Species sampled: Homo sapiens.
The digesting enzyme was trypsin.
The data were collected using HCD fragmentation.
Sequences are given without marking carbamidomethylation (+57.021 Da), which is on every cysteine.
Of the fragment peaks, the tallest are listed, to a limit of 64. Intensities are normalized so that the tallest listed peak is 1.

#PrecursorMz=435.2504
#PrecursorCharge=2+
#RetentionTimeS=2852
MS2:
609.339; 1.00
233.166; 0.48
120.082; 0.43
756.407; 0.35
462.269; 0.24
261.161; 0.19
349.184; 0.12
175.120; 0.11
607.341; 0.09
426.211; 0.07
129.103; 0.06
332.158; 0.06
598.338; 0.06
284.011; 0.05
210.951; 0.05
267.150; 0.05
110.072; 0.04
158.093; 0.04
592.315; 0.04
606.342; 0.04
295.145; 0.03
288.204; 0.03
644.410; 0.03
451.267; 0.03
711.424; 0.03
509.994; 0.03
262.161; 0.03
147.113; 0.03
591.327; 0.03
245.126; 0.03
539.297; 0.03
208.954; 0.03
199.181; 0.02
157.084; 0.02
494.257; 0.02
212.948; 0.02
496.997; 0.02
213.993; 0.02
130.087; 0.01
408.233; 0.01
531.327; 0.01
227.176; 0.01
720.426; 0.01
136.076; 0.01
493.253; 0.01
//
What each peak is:
175.120 y1 +R
349.184 y3 +SS
462.269 y4 +L
609.339 y5 +F
756.407 y6 +F
261.161 b2 +IF
408.233 b3 +F
158.093 y1-NH3
245.126 y2-NH3
332.158 y3-NH3
591.327 y5-H2O
592.315 y5-NH3
233.166 a2
267.150 int FF-CO
295.145 int FF
120.082 immonium F
Peptide call: IFFLSSR
Posterior probability: 99%
Chemical formula: C42H64N10O10
Calculated mass: 868.4807 Da
Error: +6.4 ppm
Bonds covered: 5 of 6
Source protein: Cytosolic carboxypeptidase-like protein 5 (AGBL5, Q8NDL9)
Taxon: Homo sapiens
Precursor neutral mass: 868.486 Da